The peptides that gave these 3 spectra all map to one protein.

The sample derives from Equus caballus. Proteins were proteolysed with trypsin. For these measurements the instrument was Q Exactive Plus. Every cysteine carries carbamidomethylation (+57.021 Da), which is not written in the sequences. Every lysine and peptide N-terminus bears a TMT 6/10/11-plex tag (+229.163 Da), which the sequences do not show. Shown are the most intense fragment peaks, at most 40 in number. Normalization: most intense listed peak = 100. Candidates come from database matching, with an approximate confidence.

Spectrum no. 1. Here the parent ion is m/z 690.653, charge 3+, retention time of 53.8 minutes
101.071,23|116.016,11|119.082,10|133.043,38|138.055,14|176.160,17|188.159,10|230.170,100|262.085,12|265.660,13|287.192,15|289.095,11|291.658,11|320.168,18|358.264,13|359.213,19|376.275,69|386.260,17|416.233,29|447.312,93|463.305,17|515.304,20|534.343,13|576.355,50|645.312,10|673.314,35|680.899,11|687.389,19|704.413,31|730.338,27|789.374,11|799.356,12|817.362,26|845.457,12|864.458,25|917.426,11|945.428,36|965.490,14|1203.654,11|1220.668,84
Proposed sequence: EGPCGSQCTCQEAK
Posterior probability: 0.99
What each peak is: 230.170 -> cleaved tag | 447.312 -> y2 | 376.275 -> y1 | 576.355 -> y3 | 133.043 -> imm(C(cam)) | 945.428 -> b7 | 673.314 -> b4 | 704.413 -> y4 | 416.233 -> b2 | 730.338 -> b5 | 817.362 -> b6 | 101.071 -> imm(Q) | 687.389 -> y4-NH3 | 359.213 -> b1 | 965.490 -> y6 | 358.264 -> y1-H2O | 799.356 -> b6-H2O | 262.085 -> internal CT | 289.095 -> internal QC | 789.374 -> a6

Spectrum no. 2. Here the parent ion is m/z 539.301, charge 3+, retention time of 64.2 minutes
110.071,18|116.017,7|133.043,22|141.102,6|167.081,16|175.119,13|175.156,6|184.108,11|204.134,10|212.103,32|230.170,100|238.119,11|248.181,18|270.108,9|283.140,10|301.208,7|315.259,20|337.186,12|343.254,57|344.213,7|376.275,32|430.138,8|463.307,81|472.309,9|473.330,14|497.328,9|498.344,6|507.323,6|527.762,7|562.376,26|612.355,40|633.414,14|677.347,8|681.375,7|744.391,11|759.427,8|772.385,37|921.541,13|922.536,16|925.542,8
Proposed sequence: IPGDCPNAVSK
Posterior probability: 0.99
What each peak is: 230.170 -> cleaved tag | 463.307 -> y2 | 343.254 -> b1 | 612.355 -> b4 | 772.385 -> b5 | 376.275 -> y1 | 212.103 -> internal PN | 562.376 -> y3 | 133.043 -> imm(C(cam)) | 315.259 -> a1 | 633.414 -> y4 | 184.108 -> internal PN-CO | 744.391 -> a5 | 283.140 -> internal PNA | 270.108 -> internal PGD | 497.328 -> b3 | 430.138 -> internal PGDC

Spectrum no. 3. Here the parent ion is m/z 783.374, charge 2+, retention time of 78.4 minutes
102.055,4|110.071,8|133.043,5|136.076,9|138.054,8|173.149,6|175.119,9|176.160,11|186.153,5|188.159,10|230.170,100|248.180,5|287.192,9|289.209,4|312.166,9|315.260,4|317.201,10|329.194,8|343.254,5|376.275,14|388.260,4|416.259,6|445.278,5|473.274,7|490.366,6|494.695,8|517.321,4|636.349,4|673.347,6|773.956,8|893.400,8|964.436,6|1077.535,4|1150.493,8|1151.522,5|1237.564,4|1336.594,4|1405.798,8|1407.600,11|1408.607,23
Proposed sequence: WSCTEALCPGR
Posterior probability: 0.99
What each peak is: 230.170 -> cleaved tag | 175.119 -> y1 | 312.166 -> y3-NH3 | 1150.493 -> y10 | 893.400 -> b5 | 329.194 -> y3 | 964.436 -> b6 | 673.347 -> y6 | 133.043 -> imm(C(cam)) | 388.260 -> a1 | 1237.564 -> b8 | 1077.535 -> b7 | 102.055 -> imm(E)

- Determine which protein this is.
  VWFD domain-containing protein (F6WJD5).